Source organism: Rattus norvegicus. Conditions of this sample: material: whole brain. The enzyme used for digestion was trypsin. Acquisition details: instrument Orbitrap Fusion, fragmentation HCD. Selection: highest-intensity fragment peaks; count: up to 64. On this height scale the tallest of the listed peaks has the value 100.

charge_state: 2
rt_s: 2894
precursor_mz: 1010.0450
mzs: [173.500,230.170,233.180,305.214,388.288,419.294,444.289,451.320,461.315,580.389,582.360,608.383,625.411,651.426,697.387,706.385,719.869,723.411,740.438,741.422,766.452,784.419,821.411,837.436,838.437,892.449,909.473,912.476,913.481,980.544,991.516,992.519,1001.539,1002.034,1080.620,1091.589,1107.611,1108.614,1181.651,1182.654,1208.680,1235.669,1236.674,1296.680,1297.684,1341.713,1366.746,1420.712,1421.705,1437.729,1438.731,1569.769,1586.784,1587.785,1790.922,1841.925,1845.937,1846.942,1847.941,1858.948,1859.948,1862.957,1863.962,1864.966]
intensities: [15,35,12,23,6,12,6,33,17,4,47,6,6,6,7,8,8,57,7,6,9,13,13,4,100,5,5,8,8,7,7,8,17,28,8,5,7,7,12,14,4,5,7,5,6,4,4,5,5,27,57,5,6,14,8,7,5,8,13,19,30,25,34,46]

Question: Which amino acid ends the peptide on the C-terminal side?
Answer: The residue is lysine (K).

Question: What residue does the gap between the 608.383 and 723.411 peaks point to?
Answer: The gap comes to 115.028. The residue that fits is aspartate (D), residue mass 115.027.

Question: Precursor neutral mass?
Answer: 2018.075 Da, found by subtracting 1.00728 from the m/z and multiplying the difference by 2.

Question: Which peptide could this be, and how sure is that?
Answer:
- [TMTpro]-RFDDAVVQSDMK[TMTpro], 99%

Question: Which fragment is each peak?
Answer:
b4: 838.437
b3: 723.411
y2: 582.360
y1: 451.320
parent-NH3++ isotope: 1002.034
b10: 1437.729
whole tag: 305.214
b1: 461.315
parent-NH3++: 1001.539
y8 isotope: 1182.654
y4: 784.419
b4-NH3: 821.411
y8: 1181.651
y5 isotope: 913.481
b6-NH3 isotope: 992.519
b3-NH3: 706.385
y5: 912.476
y3: 697.387
b7 isotope: 1108.614
b7: 1107.611
b6-NH3: 991.516
b8 isotope: 1236.674
y9 isotope: 1297.684
b2: 608.383
b5: 909.473
y9: 1296.680
b10-NH3 isotope: 1421.705
b5-NH3: 892.449
b10-NH3: 1420.712
b8: 1235.669
a2: 580.389

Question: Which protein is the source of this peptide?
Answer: Heat shock cognate 71 kDa protein (Hspa8, P63018), residues 77 to 88; it is shared, with other genes numbering 4.

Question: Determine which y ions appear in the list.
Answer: y1, y2, y3, y4, y5, y8 and y9.

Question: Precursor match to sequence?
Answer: That is an error of +0.1 ppm, since the calculated m/z is 1010.0449.

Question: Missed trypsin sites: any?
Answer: The missed-cleavage count is 1, with no cut after R1.